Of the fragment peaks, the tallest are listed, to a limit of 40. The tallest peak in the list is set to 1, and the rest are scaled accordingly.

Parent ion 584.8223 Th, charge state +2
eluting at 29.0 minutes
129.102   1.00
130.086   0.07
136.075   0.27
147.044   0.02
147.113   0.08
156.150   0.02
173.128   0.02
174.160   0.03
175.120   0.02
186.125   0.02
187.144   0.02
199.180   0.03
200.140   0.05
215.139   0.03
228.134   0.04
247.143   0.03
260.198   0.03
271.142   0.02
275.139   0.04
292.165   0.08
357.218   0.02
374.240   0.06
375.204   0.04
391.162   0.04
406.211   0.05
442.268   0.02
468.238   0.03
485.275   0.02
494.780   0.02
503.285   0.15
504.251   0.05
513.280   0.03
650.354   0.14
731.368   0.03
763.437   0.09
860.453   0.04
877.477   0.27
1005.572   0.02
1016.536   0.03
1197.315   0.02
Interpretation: YKNLFENLK, 0.99
Formula: C55H85N13O15 | Calculated monoisotopic mass: 1167.6288 Da | Precursor error: +1.1 ppm | Share of listed intensity explained: 85% | Bond coverage: 8 of 8 | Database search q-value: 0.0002
Fragment assignments:
* 147.113 = y1
* 260.198 = y2
* 374.240 = y3
* 503.285 = y4
* 650.354 = y5
* 763.437 = y6
* 877.477 = y7
* 1005.572 = y8
* 292.165 = b2
* 406.211 = b3
* 129.102 = y1-H2O
* 130.086 = y1-NH3
* 357.218 = y3-NH3
* 485.275 = y4-H2O
* 860.453 = y7-NH3
* 494.780 = y8-NH3++
* 275.139 = b2-NH3
* 200.140 = int. NL-CO
* 228.134 = int. NL
* 375.204 = int. NLF
* 391.162 = int. FEN
* 136.075 = imm(Y)

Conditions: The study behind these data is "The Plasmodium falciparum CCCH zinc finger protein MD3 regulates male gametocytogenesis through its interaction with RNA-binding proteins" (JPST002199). The sample: organism: Plasmodium falciparum. Enzyme used for proteolysis: trypsin. Precursors were fragmented using HCD.